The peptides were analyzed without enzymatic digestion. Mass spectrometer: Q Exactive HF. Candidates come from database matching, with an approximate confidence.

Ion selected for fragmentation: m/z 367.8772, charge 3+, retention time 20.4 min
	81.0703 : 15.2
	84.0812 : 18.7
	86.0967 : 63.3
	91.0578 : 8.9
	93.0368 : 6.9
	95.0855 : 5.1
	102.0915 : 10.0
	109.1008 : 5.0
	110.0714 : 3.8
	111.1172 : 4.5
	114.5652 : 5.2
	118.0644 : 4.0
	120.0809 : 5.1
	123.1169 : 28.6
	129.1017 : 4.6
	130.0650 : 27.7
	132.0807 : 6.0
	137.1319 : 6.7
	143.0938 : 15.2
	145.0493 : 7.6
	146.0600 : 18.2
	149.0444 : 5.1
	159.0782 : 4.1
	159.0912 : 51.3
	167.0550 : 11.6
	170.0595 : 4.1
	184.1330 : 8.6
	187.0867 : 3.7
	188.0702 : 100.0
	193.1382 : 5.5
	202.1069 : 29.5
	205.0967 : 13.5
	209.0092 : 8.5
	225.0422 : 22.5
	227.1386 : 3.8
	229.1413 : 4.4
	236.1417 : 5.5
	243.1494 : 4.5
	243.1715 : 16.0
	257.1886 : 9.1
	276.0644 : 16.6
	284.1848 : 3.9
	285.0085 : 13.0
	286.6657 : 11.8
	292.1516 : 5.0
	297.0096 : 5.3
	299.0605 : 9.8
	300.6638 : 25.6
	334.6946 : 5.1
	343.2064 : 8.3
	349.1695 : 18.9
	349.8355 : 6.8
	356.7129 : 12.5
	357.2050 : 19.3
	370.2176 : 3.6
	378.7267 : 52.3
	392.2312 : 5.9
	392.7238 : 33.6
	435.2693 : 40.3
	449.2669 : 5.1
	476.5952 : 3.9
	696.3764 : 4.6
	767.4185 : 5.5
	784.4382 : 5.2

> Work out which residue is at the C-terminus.
Tryptophan [W].

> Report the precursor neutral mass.
Result 1100.610 Da; calc: (m/z − 1.00728) × 3.

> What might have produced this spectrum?
* SARREIALW	firm, 99%

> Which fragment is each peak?
86.0967 [immonium L/I] | 159.0912 [immonium W] | 392.7238 [b7++] | 300.6638 [b5++] | 357.2050 [b6++] | 205.0967 [y1+] | 767.4185 [b7-NH3+] | 236.1417 [b4++] | 784.4382 [b7+] | 449.2669 [b8++] | 292.1516 [b5-NH3++] | 696.3764 [b6-NH3+] | 159.0782 [b2+] | 227.1386 [b4-H2O++] | 187.0867 [y1-H2O+]

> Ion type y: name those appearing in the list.
y1.